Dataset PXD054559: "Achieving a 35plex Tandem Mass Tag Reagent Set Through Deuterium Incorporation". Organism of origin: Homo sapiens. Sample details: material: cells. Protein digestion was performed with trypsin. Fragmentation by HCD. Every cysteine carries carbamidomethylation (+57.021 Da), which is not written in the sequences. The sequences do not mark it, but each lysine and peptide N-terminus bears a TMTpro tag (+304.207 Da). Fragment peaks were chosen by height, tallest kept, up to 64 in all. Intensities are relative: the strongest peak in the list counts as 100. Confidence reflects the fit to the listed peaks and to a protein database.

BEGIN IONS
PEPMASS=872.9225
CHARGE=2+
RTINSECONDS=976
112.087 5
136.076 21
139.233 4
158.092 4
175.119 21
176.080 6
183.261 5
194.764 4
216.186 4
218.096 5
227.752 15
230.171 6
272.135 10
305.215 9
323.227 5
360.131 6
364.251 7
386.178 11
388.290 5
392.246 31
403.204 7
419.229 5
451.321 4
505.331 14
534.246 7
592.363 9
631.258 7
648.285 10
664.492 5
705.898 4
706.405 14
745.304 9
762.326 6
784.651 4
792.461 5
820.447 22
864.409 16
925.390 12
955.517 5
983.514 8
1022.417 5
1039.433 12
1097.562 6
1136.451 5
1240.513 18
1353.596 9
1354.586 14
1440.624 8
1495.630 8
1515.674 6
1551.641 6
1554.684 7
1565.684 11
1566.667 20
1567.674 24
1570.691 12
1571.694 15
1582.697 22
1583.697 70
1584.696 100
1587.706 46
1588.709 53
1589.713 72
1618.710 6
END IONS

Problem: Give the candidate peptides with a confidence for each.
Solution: {"SLSNNYNNMNNR": "near certain, 99%"}

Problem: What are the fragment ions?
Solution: y1+ (175.12) | y3+ (403.20) | y4+ (534.25) | y5+ (648.29) | y6+ (762.33) | y7+ (925.39) | y8+ (1039.43) | y10+ (1240.51) | y11+ (1353.60) | b1+ (392.25) | b2+ (505.33) | b3+ (592.36) | b4+ (706.41) | b5+ (820.45) | b6+ (983.51) | b7+ (1097.56) | y1-NH3+ (158.09) | y2-NH3+ (272.14) | y3-NH3+ (386.18) | y5-NH3+ (631.26) | y6-NH3+ (745.30) | y8-NH3+ (1022.42) | y9-NH3+ (1136.45) | a1+ (364.25) | a6+ (955.52) | prec-NH3++ (864.41) | NNM internal (360.13) | R-NH3 immonium (112.09) | Y immonium (136.08) | cleaved tag (305.22)